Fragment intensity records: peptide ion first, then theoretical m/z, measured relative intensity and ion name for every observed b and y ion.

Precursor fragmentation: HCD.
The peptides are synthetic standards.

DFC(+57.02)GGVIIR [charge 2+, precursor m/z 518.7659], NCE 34
• 175.119 : 16 "y_1"
• 263.103 : 12 "b_2"
• 288.203 : 9 "y_2"
• 387.718 : 10 "y_7(2+)"
• 401.287 : 19 "y_3"
• 423.133 : 4 "b_3"
• 500.355 : 6 "y_4"
• 557.377 : 21 "y_5"
• 614.398 : 100 "y_6"
• 774.429 : 86 "y_7"

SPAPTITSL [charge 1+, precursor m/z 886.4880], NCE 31
• 185.092 : 22 "b_2"
• 219.134 : 9 "y_2"
• 256.129 : 37 "b_3"
• 320.182 : 11 "y_3"
• 353.182 : 15 "b_4"
• 433.266 : 10 "y_4"
• 454.230 : 36 "b_5"
• 567.314 : 41 "b_6"
• 631.366 : 100 "y_6"
• 668.361 : 13 "b_7"
• 702.403 : 8 "y_7"
• 755.393 : 7 "b_8"
• 799.456 : 6 "y_8"

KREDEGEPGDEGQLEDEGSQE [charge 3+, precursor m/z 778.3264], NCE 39
• 148.060 : 51 "y_1"
• 276.119 : 12 "y_2"
• 285.203 : 8 "b_2"
• 414.246 : 6 "b_3"
• 422.693 : 12 "b_7(2+)"
• 471.220 : 4 "b_8(2+)"
• 499.731 : 5 "b_9(2+)"
• 529.273 : 53 "b_4"
• 557.244 : 22 "b_10(2+)"
• 621.765 : 14 "b_11(2+)"
• 650.276 : 9 "b_12(2+)"
• 658.315 : 18 "b_5"
• 714.305 : 26 "b_13(2+)"
• 715.337 : 24 "b_6"
• 770.847 : 8 "b_14(2+)"
• 835.369 : 4 "b_15(2+)"
• 844.380 : 100 "b_7"
• 892.882 : 4 "b_16(2+)"
• 998.454 : 8 "b_9"
• 1113.481 : 21 "b_10"
• 1242.523 : 4 "b_11"
• 1427.603 : 5 "b_13"